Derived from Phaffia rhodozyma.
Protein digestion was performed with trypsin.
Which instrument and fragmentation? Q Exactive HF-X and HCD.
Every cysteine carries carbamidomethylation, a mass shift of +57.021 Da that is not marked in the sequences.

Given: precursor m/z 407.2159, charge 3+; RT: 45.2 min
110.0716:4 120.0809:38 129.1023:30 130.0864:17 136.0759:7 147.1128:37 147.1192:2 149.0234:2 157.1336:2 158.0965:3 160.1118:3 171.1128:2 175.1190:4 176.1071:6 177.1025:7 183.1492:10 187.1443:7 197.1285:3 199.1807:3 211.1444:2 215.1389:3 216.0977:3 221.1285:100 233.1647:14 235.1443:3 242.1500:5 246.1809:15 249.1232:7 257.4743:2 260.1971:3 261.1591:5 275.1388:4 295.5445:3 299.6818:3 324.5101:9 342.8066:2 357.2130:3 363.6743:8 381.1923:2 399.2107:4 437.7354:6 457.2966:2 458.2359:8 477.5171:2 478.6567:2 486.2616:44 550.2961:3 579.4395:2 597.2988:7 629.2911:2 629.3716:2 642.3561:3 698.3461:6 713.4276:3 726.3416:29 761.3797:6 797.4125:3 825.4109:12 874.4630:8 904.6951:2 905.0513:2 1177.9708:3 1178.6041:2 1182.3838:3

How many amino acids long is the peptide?
The peptide has 10 residues.

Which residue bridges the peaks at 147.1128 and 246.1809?
Spacing 99.0681 -> valine (V), residue mass 99.0684.

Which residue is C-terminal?
Lysine, symbol K.

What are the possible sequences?
TFPLDRDEVK, probability 0.99

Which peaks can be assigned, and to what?
120.08 (Imm-F), 129.10 (y1-H2O), 130.09 (y1-NH3), 147.11 (y1), 183.15 (int(PL-CO)), 211.14 (int(PL)), 221.13 (a2), 246.18 (y2), 249.12 (b2), 324.51 (y8^3), 357.21 (y3-H2O), 381.19 (y6^2), 437.74 (y7^2), 486.26 (y8^2), 597.30 (int(PLDRD)), 726.34 (int(PLDRDE)), 761.38 (y6), 874.46 (y7)